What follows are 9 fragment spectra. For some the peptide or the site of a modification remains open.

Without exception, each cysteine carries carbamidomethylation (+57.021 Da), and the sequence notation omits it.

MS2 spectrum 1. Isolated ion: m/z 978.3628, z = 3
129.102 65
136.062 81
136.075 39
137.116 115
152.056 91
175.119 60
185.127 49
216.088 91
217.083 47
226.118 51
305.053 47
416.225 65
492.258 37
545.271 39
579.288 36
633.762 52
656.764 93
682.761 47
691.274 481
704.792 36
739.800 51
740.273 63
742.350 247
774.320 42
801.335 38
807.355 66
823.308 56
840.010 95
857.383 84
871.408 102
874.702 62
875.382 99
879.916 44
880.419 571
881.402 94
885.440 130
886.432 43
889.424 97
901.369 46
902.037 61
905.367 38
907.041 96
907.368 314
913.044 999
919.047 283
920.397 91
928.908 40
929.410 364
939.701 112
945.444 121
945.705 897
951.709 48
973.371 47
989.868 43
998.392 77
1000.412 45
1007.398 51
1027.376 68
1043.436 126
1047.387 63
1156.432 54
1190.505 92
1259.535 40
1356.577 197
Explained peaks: 136.08 -> immonium Y; 175.12 -> y1; 416.23 -> y4; 579.29 -> y5; 656.76 -> b10^2+; 691.27 -> b11-H3PO4^2+; 739.80 -> b12-H3PO4^2+; 742.35 -> y6; 823.31 -> b13-H3PO4^2+; 857.38 -> y7; 945.71 -> parent-H3PO4^3+; 989.87 -> b16-H3PO4^2+; 1027.38 -> b8; 1043.44 -> y9; 1047.39 -> b17-H3PO4^2+; 1156.43 -> b9; 1190.51 -> y10; 1259.54 -> y11-H3PO4; 1356.58 -> y12-H3PO4
Shortlist: {"DSDTYRCEERS(ph)PS(ph)FGEDYYGPSR": "very high"}

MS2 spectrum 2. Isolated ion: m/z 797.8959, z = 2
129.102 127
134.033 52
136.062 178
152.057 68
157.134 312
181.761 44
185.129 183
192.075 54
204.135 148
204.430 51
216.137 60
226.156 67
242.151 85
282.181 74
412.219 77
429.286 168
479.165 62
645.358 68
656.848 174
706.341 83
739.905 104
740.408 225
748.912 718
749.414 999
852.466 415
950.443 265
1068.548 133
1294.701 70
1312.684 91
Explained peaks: nothing assigned
Shortlist: none found

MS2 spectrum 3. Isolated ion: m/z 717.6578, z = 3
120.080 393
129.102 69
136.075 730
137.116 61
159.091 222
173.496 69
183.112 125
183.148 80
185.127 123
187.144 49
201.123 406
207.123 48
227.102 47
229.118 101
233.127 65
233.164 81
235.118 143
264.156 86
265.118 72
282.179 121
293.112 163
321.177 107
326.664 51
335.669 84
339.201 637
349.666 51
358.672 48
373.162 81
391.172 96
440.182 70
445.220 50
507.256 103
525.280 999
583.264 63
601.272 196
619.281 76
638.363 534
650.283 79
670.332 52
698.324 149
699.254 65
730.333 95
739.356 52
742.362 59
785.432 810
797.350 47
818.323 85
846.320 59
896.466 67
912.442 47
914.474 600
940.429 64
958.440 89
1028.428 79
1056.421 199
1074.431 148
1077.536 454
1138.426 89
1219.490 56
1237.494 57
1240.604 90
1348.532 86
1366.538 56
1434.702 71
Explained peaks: 120.08 -> immonium F; 136.08 -> immonium Y; 159.09 -> immonium W; 185.13 -> y1; 201.12 -> a2; 207.12 -> internal PH-CO; 229.12 -> b2; 235.12 -> internal PH; 265.12 -> internal YE-CO; 282.18 -> y2; 293.11 -> internal YE; 339.20 -> y3; 358.67 -> b7-H3PO4^2+; 440.18 -> internal YEF; 445.22 -> b4-H2O; 525.28 -> y4; 619.28 -> b6-H3PO4; 638.36 -> y5; 650.28 -> internal PPYYE; 699.25 -> b6-H2O; 785.43 -> y6; 797.35 -> internal PPYYEF; 896.47 -> y7-H2O; 914.47 -> y7; 1056.42 -> b9-H2O; 1074.43 -> b9; 1077.54 -> y8; 1219.49 -> b10-H2O; 1237.49 -> b10; 1240.60 -> y9; 1348.53 -> b11-H2O; 1366.54 -> b11; 1434.70 -> y11
Shortlist: {"EVPHSS(ph)PPYYEFLWGPR(+10)": "moderate", "EVPHS(ph)SPPYYEFLWGPR(+10)": "very low"}
The site of the modification is ambiguous.

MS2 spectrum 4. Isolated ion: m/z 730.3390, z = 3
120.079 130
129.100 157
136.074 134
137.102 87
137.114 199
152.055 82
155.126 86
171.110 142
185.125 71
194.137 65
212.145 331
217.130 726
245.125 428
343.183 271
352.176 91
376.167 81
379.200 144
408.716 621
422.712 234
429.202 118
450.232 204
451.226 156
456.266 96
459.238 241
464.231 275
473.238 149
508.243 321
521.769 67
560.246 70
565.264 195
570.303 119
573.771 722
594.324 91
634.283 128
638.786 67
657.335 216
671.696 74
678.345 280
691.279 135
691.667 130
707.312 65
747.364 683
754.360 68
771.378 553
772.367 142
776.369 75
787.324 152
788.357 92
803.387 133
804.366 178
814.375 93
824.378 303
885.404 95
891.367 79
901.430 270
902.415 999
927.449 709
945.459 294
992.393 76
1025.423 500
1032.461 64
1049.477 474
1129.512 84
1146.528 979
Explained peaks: 120.08 -> immonium F; 137.11 -> y1-H2O; 155.13 -> y1; 171.11 -> b2; 194.14 -> y2-H2O; 212.15 -> y2; 217.13 -> internal PF-CO; 245.13 -> internal PF; 343.18 -> y3; 376.17 -> internal PFM; 379.20 -> b4; 422.71 -> b9-H3PO4^2+; 429.20 -> internal NSNL; 456.27 -> y4; 473.24 -> b10-H3PO4^2+; 508.24 -> b5; 565.26 -> b6; 570.30 -> y5; 573.77 -> y10^2+; 657.34 -> y6; 678.35 -> b7; 691.28 -> internal PFMNSN; 747.36 -> b8-H3PO4; 771.38 -> y7; 902.42 -> y8; 945.46 -> b10-H3PO4; 1025.42 -> b10-H2O; 1032.46 -> y9-NH3; 1049.48 -> y9; 1129.51 -> y10-NH3; 1146.53 -> y10
Shortlist: {"LGAHEGLS(ph)PTPFMNSNLMGK(+8)": "very high"}

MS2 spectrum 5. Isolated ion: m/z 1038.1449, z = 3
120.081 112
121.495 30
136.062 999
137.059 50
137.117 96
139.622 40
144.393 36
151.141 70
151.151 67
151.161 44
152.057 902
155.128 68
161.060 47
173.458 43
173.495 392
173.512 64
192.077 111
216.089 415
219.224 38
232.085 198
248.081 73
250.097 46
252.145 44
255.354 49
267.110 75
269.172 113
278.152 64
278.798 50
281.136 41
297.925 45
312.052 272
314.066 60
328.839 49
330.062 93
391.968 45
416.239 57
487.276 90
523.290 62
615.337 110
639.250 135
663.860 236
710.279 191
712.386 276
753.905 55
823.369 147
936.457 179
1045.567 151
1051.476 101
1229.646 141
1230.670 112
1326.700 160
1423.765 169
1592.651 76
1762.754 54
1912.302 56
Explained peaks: 120.08 -> immonium F; 137.12 -> y1-H2O; 155.13 -> y1; 252.15 -> y2-NH3; 267.11 -> b2; 269.17 -> y2; 416.24 -> y3; 487.28 -> y4; 523.29 -> y9^2+; 615.34 -> y5; 639.25 -> b5; 663.86 -> y12^2+; 710.28 -> b6; 712.39 -> y13^2+; 753.91 -> y14-H3PO4^2+; 823.37 -> b7; 936.46 -> b8; 1045.57 -> y9; 1051.48 -> b9; 1229.65 -> y11; 1230.67 -> y11 isotope; 1326.70 -> y12; 1423.77 -> y13
Shortlist: {"HEDEQALLDQNSQT(ph)PPPSPFSVQAFNK(+8)": "low", "HEDEQALLDQNS(ph)QTPPPSPFSVQAFNK(+8)": "low"}
The site of the modification is ambiguous.

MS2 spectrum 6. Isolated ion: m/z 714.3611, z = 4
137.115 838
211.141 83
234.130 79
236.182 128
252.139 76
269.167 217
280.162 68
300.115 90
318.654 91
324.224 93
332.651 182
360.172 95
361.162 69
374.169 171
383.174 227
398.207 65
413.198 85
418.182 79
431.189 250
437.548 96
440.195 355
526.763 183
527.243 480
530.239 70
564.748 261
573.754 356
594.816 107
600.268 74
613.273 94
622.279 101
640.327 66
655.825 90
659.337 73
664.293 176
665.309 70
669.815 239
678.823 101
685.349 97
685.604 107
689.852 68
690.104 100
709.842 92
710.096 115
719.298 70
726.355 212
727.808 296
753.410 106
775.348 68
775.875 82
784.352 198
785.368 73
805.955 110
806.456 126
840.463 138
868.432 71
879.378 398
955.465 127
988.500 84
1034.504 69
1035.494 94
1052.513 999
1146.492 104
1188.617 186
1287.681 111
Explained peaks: 137.12 -> y1-H2O; 211.14 -> internal PL; 236.18 -> internal VK(+8); 252.14 -> y2-NH3; 269.17 -> y2; 300.12 -> internal PSD; 324.22 -> internal PLL; 332.65 -> b6^2+; 374.17 -> b7-H2O^2+; 383.17 -> b7^2+; 398.21 -> y3; 413.20 -> internal PSDL; 431.19 -> b8-H2O^2+; 440.20 -> b8^2+; 526.76 -> y9^2+; 527.24 -> b5; 530.24 -> b10-H2O^2+; 573.75 -> b11-H3PO4^2+; 594.82 -> y10^2+; 622.28 -> b12-H3PO4^2+; 640.33 -> y5; 659.34 -> y17^3+; 664.29 -> b6; 678.82 -> b13-H3PO4^2+; 689.85 -> parent-H3PO4^4+; 690.10 -> parent-H3PO4^4+ isotope; 709.84 -> parent-H2O^4+; 710.10 -> parent-NH3^4+; 719.30 -> b13-NH3^2+; 727.81 -> b13^2+; 753.41 -> y6; 775.35 -> b14-H2O^2+; 784.35 -> b14^2+; 805.96 -> y14^2+; 806.46 -> y14^2+ isotope; 840.46 -> y15-H3PO4^2+; 868.43 -> y7; 879.38 -> b8; 955.47 -> y8; 988.50 -> y17^2+; 1034.50 -> y9-H2O; 1035.49 -> y9-NH3; 1052.51 -> y9; 1146.49 -> b11-H3PO4; 1188.62 -> y10; 1287.68 -> y11
Shortlist: {"R(+10)TGSDHTNPTS(ph)PLLVK(+8)PSDLLEENK(+8)": "high"}

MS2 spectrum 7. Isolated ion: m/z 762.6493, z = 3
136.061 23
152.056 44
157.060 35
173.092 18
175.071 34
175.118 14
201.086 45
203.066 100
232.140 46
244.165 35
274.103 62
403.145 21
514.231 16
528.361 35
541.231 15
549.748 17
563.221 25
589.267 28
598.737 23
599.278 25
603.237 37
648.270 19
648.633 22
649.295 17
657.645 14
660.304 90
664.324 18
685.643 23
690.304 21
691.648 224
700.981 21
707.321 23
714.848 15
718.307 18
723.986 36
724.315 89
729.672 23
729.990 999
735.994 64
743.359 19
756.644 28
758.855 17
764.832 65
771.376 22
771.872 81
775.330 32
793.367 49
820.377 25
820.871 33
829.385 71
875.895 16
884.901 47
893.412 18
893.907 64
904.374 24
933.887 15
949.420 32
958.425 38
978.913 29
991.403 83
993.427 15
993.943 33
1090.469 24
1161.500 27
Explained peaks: 175.07 -> internal SD-CO; 175.12 -> y1; 203.07 -> internal SD; 232.14 -> y2; 403.15 -> internal SEDA; 514.23 -> y5-H2O; 549.75 -> b10-H3PO4^2+; 563.22 -> b9^2+; 589.27 -> y6; 598.74 -> b10^2+; 599.28 -> b11-H3PO4^2+; 603.24 -> b5; 648.27 -> b11^2+; 660.30 -> y7; 707.32 -> b13-H3PO4^2+; 724.32 -> y20^3+; 729.99 -> parent-H3PO4^3+; 756.64 -> parent-H2O^3+; 758.86 -> y15^2+; 764.83 -> b14-H3PO4^2+; 775.33 -> y8; 793.37 -> y16-H3PO4^2+; 904.37 -> y9; 978.91 -> b19-H3PO4^2+; 991.40 -> y10; 1090.47 -> y11; 1161.50 -> y12
Shortlist: {"DERSDS(ph)RAQAVSEDAGGNEGR": "very high"}

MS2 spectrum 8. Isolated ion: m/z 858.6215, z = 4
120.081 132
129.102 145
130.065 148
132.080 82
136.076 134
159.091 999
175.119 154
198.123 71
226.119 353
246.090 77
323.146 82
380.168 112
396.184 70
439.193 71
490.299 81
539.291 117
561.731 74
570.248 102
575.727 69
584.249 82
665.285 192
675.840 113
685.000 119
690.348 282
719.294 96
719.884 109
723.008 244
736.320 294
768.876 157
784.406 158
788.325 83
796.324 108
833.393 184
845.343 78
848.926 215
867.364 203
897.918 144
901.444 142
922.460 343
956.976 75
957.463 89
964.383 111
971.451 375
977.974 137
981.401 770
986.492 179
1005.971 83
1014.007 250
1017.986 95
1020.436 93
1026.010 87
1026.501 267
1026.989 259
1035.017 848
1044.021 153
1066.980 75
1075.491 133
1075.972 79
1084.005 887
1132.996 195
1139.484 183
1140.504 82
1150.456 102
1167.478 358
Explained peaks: 120.08 -> immonium F; 159.09 -> immonium W; 175.12 -> y1; 198.12 -> internal PQ-CO; 226.12 -> internal PQ; 246.09 -> internal MN; 323.15 -> b3; 380.17 -> b4; 539.29 -> y8-H3PO4^2+; 575.73 -> b11-NH3^2+; 584.25 -> b11^2+; 665.29 -> b7; 675.84 -> y11-H3PO4^2+; 719.29 -> b8-NH3; 736.32 -> b8; 768.88 -> y12-H3PO4^2+; 833.39 -> y13-H3PO4^2+; 867.36 -> b9; 897.92 -> y14-H3PO4^2+; 964.38 -> b10-NH3; 971.45 -> y15-H3PO4^2+; 981.40 -> b10; 1020.44 -> y15^2+; 1075.97 -> y16-NH3^2+; 1084.01 -> y17-H3PO4^2+; 1133.00 -> y17^2+; 1139.48 -> a11; 1140.50 -> a11 isotope; 1150.46 -> b11-NH3; 1167.48 -> b11
Shortlist: {"ANHGPGMAMNWPQFEEWSADLNRT(ph)LS(ph)RR": "low", "ANHGPGMAMNWPQFEEWS(ph)ADLNRTLS(ph)RR": "very low", "ANHGPGMAMNWPQFEEWS(ph)ADLNRT(ph)LSRR": "very low"}
The site of the modification is ambiguous.

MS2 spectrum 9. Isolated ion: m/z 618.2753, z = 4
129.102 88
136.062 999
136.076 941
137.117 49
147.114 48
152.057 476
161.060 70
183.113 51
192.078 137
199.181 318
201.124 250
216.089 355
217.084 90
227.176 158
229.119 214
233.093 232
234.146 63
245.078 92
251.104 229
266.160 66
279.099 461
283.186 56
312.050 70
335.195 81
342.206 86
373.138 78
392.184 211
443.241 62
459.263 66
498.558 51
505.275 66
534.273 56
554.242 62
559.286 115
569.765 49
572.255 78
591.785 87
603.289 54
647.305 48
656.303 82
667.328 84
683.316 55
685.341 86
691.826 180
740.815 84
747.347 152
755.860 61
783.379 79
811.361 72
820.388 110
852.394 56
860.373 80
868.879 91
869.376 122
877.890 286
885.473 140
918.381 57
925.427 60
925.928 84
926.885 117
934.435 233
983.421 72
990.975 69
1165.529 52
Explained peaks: 129.10 -> y1-H2O; 136.08 -> immonium Y; 147.11 -> y1; 199.18 -> internal LI-CO; 201.12 -> internal DL-CO; 217.08 -> internal DE-CO; 227.18 -> internal LI; 229.12 -> internal DL; 234.15 -> y2; 245.08 -> internal DE; 251.10 -> a2; 279.10 -> b2; 335.20 -> y3; 342.21 -> internal DLI; 373.14 -> internal DEQ; 392.18 -> b3; 505.28 -> b4; 534.27 -> y10-H3PO4^2+; 559.29 -> y5; 591.79 -> y11-H3PO4^2+; 656.30 -> y12-H3PO4^2+; 691.83 -> y13-H3PO4^2+; 740.82 -> y13^2+; 755.86 -> y14-H3PO4^2+; 783.38 -> y7; 820.39 -> y15-H3PO4^2+; 852.39 -> y8-H3PO4; 860.37 -> y15-H2O^2+; 869.38 -> y15^2+; 877.89 -> y16-H3PO4^2+; 918.38 -> y16-NH3^2+; 926.89 -> y16^2+; 934.44 -> y17-H3PO4^2+; 983.42 -> y17^2+; 990.98 -> y18-H3PO4^2+; 1165.53 -> y10
Shortlist: {"YDLILDEQAEDSKS(ph)SHSHTSK": "low", "YDLILDEQAEDS(ph)KSSHSHTSK": "low", "YDLILDEQAEDSKSS(ph)HSHTSK": "very low"}
The site of the modification is ambiguous.

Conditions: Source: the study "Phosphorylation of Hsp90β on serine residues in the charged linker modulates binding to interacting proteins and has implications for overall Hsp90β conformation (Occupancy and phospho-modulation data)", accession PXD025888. Source species: Homo sapiens. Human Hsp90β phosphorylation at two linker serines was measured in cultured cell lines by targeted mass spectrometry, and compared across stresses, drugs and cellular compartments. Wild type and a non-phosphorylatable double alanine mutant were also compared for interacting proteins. Instrument = Orbitrap Fusion.